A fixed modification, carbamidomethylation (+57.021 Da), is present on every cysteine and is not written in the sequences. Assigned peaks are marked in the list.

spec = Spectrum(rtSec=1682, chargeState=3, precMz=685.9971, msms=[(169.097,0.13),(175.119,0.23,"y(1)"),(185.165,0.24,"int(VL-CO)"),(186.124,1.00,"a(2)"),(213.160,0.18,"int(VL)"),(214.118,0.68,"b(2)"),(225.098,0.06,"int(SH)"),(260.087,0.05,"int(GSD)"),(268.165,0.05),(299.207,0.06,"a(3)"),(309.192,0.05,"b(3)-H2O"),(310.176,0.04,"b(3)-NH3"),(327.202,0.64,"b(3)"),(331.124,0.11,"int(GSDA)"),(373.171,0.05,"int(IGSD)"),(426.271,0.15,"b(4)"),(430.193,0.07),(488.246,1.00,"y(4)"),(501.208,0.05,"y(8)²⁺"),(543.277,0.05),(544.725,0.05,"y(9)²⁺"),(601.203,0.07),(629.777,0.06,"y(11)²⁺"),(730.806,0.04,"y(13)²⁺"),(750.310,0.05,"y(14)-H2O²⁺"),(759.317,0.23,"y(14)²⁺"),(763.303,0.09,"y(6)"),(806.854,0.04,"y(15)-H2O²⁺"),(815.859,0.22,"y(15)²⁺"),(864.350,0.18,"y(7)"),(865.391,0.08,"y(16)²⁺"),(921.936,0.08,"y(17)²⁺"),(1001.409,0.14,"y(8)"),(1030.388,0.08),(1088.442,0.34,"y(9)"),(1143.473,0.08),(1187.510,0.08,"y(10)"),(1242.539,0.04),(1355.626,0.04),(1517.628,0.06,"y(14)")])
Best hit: NVLVIGSDAVSHTCDPTDR
Estimated confidence: confident, 99%
Not ruled out: -
Theoretical neutral mass: 2054.9691 Da | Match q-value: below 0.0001 | Taxon: Aliivibrio salmonicida | Observed mass: 2054.969 Da | Order taken from the database: N1-V2, S7-D8, C14-D15, P16-D18

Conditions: The sample material stems from Aliivibrio salmonicida LFI1238. Conditions of this sample: strain: LFI1238; medium: minimal medium with 1% beta-chitin as sole carbon source; time: mid-exponential phase. Digestion was done with trypsin. Spectra from Q Exactive, fragmentation method HCD.